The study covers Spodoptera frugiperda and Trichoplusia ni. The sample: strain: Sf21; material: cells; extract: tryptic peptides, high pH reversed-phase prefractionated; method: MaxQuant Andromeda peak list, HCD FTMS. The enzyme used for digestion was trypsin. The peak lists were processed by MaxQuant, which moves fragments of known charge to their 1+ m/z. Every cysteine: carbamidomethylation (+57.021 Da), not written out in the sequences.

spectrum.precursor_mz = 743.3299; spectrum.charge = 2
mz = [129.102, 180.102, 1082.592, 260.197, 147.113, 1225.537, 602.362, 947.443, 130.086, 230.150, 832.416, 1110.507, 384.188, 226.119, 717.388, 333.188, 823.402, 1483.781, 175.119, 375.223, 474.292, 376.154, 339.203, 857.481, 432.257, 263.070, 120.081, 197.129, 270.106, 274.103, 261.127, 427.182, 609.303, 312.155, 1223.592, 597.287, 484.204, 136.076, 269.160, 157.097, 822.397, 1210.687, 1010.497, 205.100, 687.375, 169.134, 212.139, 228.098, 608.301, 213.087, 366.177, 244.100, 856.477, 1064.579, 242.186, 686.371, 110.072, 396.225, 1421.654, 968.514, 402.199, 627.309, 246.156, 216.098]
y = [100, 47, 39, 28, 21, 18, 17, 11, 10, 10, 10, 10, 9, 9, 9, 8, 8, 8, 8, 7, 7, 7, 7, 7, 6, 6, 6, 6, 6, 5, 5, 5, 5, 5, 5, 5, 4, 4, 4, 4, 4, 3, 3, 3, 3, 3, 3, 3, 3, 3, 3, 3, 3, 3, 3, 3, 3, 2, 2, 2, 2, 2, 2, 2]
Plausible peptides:
  LM(+15.99)DYDDDGIVSAR 99%
Elemental formula: C61H96N16O25S
Intensity explained: 22%
Cleavages seen: 10 of 12
Observed mass: 1484.645 Da
Peak identities: immonium Y 136.076, y1+ 175.119, b2-CH4SO+ 197.129, y2+ 246.156, b2+ 261.127, b3-CH4SO+ 312.155, y3+ 333.188, b3+ 376.154, y4+ 432.257, y6+ 602.362, y7+ 717.388, y8+ 832.416, y9+ 947.443, y10+ 1110.507, y11+ 1225.537